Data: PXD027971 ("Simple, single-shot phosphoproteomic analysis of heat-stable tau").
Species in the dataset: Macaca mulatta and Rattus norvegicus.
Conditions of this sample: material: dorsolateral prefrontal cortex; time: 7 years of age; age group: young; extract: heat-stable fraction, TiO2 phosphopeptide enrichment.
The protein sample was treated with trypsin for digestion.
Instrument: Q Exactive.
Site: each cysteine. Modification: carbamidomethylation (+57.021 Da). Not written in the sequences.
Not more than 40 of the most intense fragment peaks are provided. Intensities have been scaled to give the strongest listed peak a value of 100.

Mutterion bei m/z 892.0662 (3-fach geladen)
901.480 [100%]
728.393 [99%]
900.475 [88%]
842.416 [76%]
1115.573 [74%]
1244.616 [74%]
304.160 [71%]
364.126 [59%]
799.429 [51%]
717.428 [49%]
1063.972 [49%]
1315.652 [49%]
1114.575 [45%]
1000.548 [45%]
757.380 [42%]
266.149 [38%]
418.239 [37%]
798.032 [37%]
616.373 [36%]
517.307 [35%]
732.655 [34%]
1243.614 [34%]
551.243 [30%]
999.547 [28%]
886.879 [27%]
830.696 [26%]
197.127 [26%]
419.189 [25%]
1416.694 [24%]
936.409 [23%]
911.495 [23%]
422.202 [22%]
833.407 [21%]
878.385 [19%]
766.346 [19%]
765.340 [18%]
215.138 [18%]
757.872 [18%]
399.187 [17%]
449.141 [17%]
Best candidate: AIPVS(ph)PSAVEEDEDEDGHTVVATAR
P(correct): 90%
Mods: phosphorylation on S5
Monoisotopic mass: 2673.1807 Da
Mass error: -1.5 ppm
Explained intensity: 17%
Backbone bonds with an ion: 8 of 24
Peak labels:
- y4, 418.24
- y5, 517.31
- y6, 616.37
- y7, 717.43
- y16(2+), 886.88
- y9, 911.50
- y17(2+), 936.41
- y20(2+), 1063.97